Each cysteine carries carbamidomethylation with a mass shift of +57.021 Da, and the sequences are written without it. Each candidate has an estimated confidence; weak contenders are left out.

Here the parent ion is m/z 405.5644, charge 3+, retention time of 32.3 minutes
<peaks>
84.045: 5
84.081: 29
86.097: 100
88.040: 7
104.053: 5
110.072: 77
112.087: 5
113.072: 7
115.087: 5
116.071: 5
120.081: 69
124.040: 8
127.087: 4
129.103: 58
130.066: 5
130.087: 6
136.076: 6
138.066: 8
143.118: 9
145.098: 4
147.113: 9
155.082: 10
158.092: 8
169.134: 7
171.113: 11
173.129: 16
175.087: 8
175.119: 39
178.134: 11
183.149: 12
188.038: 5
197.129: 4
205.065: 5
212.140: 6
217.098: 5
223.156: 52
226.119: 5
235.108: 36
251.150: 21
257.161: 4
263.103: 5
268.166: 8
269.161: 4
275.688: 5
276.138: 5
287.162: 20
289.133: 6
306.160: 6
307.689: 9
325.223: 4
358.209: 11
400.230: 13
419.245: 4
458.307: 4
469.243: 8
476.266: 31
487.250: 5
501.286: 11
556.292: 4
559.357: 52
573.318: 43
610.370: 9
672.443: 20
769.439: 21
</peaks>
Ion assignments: 175.119 [y1 +R]; 306.160 [y2 +M]; 419.245 [y3 +I]; 476.266 [y4 +G]; 573.318 [y5 +P]; 287.162 [y5^2+]; 769.439 [y7 +PV]; 171.113 [b2 +LG]; 158.092 [y1-17]; 289.133 [y2-17]; 556.292 [y5-17]; 143.118 [a2]; 268.166 [int(PGI)]; 325.223 [int(KPV)]; 84.081 [K-17 immonium]; 86.097 [L/I immonium]; 104.053 [M immonium]; 112.087 [R-17 immonium]
What it could be:
* LGM(+15.99)KPVPGIMR - almost certain
Calculated mass: 1213.6675 Da
Mass error: +3.2 ppm
Intensity explained: 35%
Cleavages seen: 7 of 10
Organism: Phaeocystis antarctica

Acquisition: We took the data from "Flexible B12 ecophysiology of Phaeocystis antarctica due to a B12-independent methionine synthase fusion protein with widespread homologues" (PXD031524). The origin of the sample is Phaeocystis antarctica. Proteins were cut into peptides with trypsin. Acquired on Q Exactive.